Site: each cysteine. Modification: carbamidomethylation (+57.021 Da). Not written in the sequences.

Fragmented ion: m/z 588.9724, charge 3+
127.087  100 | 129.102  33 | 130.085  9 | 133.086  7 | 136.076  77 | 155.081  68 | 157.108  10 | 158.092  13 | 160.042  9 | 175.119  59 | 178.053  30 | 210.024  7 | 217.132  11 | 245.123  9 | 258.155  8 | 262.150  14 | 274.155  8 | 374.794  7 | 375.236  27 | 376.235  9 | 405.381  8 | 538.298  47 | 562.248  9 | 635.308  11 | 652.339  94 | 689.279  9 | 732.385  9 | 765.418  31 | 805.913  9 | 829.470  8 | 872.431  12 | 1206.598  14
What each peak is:
| m/z | ion |
|---|---|
| 127.087 | a2 |
| 136.076 | Imm-Y |
| 155.081 | b2 |
| 157.108 | y1-H2O |
| 158.092 | y1-NH3 |
| 175.119 | y1 |
| 245.123 | y2-NH3 |
| 258.155 | internal TR |
| 262.150 | y2 |
| 274.155 | a3 |
| 375.236 | y3 |
| 538.298 | y4 |
| 635.308 | y5-NH3 |
| 652.339 | y5 |
| 732.385 | y12(2+) |
| 765.418 | y6 |
| 805.913 | y13(2+) |
| 872.431 | b8 |
| 1206.598 | y10 |
Matches:
1) GPFTRPSEQLNYLSR, probability 99%
Modifications: none
Elemental formula: C78H121N23O24
Theoretical neutral mass: 1763.8955 Da
Error: -0.1 ppm
Matched intensity: 80%
Cleavages seen: 10 of 14
Residues whose order the peaks leave open: G1-P2, T4-R5, P6-E8

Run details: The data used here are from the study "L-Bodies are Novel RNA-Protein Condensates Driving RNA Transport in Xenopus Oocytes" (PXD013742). The sample is from Xenopus laevis. Sample conditions: material: oocyte lysate, cross-linked, size-exclusion void-volume fractions; time: stage II oocyte. Proteins were subjected to digestion with trypsin. Run on Q Exactive.